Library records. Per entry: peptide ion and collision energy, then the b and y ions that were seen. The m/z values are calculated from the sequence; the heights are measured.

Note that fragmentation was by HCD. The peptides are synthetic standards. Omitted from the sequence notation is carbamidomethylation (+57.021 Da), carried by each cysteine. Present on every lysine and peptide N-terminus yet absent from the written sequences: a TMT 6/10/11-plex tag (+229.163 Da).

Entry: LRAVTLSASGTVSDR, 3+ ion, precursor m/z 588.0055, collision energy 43
175.119: 100 (y1)
250.181: 14 (b2^2)
285.700: 4 (b3^2)
290.146: 6 (y2)
335.234: 4 (b4^2)
343.254: 10 (b1)
377.178: 10 (y3)
385.758: 13 (b5^2)
442.300: 6 (b6^2)
476.246: 8 (y4)
485.816: 17 (b7^2)
499.355: 3 (b2)
521.335: 9 (b8^2)
564.851: 8 (b9^2)
570.393: 2 (b3)
577.294: 10 (y5)
593.361: 9 (b10^2)
634.315: 12 (y6)
643.885: 3 (b11^2)
721.348: 18 (y7)
770.509: 3 (b5)
792.385: 9 (y8)
879.417: 14 (y9)
992.501: 4 (y10)
1093.548: 3 (y11)

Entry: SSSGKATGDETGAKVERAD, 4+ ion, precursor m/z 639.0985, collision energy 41
134.045: 5 (y1)
205.082: 5 (y2)
317.202: 10 (b1)
361.183: 29 (y3)
404.234: 5 (b2)
453.276: 24 (b5^2)
488.795: 19 (b6^2)
490.226: 5 (y4)
537.809: 10 (y8^2)
539.319: 10 (b7^2)
548.288: 10 (b4)
567.830: 10 (b8^2)
588.333: 62 (y9^2)
625.343: 100 (b9^2)
652.854: 67 (y10^2)
655.700: 29 (b14^3)
688.376: 5 (y16^3)
688.723: 10 (b15^3)
689.864: 33 (b10^2)
717.387: 10 (y17^3)
731.737: 24 (b16^3)
738.878: 10 (y12^2)
740.388: 10 (b11^2)
746.397: 14 (y18^3)
768.899: 14 (b12^2)
789.402: 14 (y13^2)
824.921: 5 (y14^2)
1075.576: 5 (y17^2)

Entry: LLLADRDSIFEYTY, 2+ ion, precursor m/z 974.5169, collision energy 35
182.081: 15 (y1)
283.129: 33 (y2)
343.254: 63 (b1)
446.192: 2 (y3)
456.338: 37 (b2)
513.811: 33 (b7^2)
557.327: 14 (b8^2)
569.422: 24 (b3)
613.869: 14 (b9^2)
640.460: 12 (b4)
687.403: 27 (b10^2)
751.924: 100 (b11^2)
755.486: 28 (b5)
833.456: 31 (b12^2)
883.980: 16 (b13^2)
911.588: 2 (b6)
1026.615: 4 (b7)
1113.646: 4 (b8)
1193.547: 15 (y9)
1226.731: 4 (b9)
1308.574: 2 (y10)
1373.799: 4 (b10)
1379.611: 5 (y11)
1492.695: 4 (y12)
1502.842: 8 (b11)
1605.780: 5 (y13)

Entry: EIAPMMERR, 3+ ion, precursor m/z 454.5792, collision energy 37
166.114: 39 (y2^2)
175.119: 55 (y1)
230.635: 2 (y3^2)
296.155: 4 (y4^2)
331.220: 18 (y2)
359.213: 52 (b1)
361.675: 1 (y5^2)
410.202: 29 (y6^2)
445.720: 14 (y7^2)
460.263: 4 (y3)
472.297: 70 (b2)
502.262: 15 (y8^2)
543.334: 100 (b3)
591.303: 9 (y4)
594.309: 5 (b8^2)
640.387: 4 (b4)
722.344: 4 (y5)
771.427: 11 (b5)
819.396: 14 (y6)
890.434: 4 (y7)
902.468: 2 (b6)
1003.518: 2 (y8)
1031.510: 4 (b7)

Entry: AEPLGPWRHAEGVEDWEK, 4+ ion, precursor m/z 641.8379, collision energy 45
301.207: 23 (b1)
376.276: 100 (y1)
425.238: 3 (b9^3)
430.250: 58 (b2)
505.318: 60 (y2)
510.939: 2 (b12^3)
527.303: 19 (b3)
568.824: 14 (b8^2)
637.354: 9 (b9^2)
640.387: 12 (b4)
672.872: 5 (b10^2)
691.398: 17 (y3)
697.408: 19 (b5)
737.394: 17 (b11^2)
765.904: 16 (b12^2)
806.425: 11 (y4)
815.439: 3 (b13^2)
935.467: 4 (y5)
937.473: 4 (b15^2)
980.540: 2 (b7)
1291.637: 2 (y9)

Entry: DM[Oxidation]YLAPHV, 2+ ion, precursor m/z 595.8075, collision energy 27
255.145: 23 (y2)
345.197: 5 (b1)
352.198: 97 (y3)
423.235: 8 (y4)
492.233: 1 (b2)
537.268: 76 (b7^2)
655.296: 8 (b3)
768.380: 21 (b4)
839.417: 100 (b5)
846.418: 2 (y7)
936.470: 5 (b6)

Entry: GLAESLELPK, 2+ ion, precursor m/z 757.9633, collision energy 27
287.192: 6 (b1)
376.276: 6 (y1)
400.276: 16 (b2)
471.313: 13 (b3)
473.328: 100 (y2)
586.413: 32 (y3)
600.355: 25 (b4)
687.387: 14 (b5)
715.455: 17 (y4)
800.472: 15 (b6)
828.539: 10 (y5)
915.571: 20 (y6)
929.514: 53 (b7)
1042.598: 64 (b8)
1044.614: 11 (y7)
1115.651: 16 (y8)
1228.735: 4 (y9)

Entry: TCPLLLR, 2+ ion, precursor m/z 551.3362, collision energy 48
175.119: 77 (y1)
288.203: 8 (y2)
306.216: 1 (y5^2)
331.218: 21 (b1)
401.287: 6 (y3)
491.249: 100 (b2)
514.371: 2 (y4)
588.301: 10 (b3)
611.424: 13 (y5)
701.385: 28 (b4)
771.455: 5 (y6)
814.469: 4 (b5)

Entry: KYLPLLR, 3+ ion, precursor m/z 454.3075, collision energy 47
175.119: 100 (y1)
288.203: 9 (y2)
294.218: 39 (b1^2)
375.749: 88 (b2^2)
401.287: 5 (y3)
432.291: 66 (b3^2)
480.818: 3 (b4^2)
498.340: 23 (y4)
537.360: 2 (b5^2)
587.428: 6 (b1)
611.424: 4 (y5)
750.491: 4 (b2)
774.487: 6 (y6)
863.576: 2 (b3)

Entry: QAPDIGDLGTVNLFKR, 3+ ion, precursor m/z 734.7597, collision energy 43
120.081: 2 (imm F)
175.119: 26 (y1)
266.692: 1 (y2^2)
358.229: 100 (b1)
396.768: 3 (y4^2)
429.266: 56 (b2)
453.790: 3 (y5^2)
503.324: 4 (y6^2)
526.319: 1 (b3)
532.377: 4 (y2)
553.848: 3 (y7^2)
582.359: 5 (y8^2)
638.901: 27 (y9^2)
641.346: 47 (b4)
679.445: 4 (y3)
696.414: 2 (y10^2)
724.925: 4 (y11^2)
754.430: 5 (b5)
781.467: 10 (y12^2)
792.529: 3 (y4)
811.451: 4 (b6)
838.980: 2 (y13^2)
887.507: 8 (y14^2)
906.572: 7 (y5)
923.025: 2 (y15^2)
926.478: 24 (b7)
1005.641: 4 (y6)
1014.580: 1 (b15^2)
1039.562: 2 (b8)
1096.584: 2 (b9)
1106.688: 2 (y7)
1163.710: 8 (y8)
1197.631: 1 (b10)
1276.794: 5 (y9)
1391.821: 1 (y10)
1448.842: 4 (y11)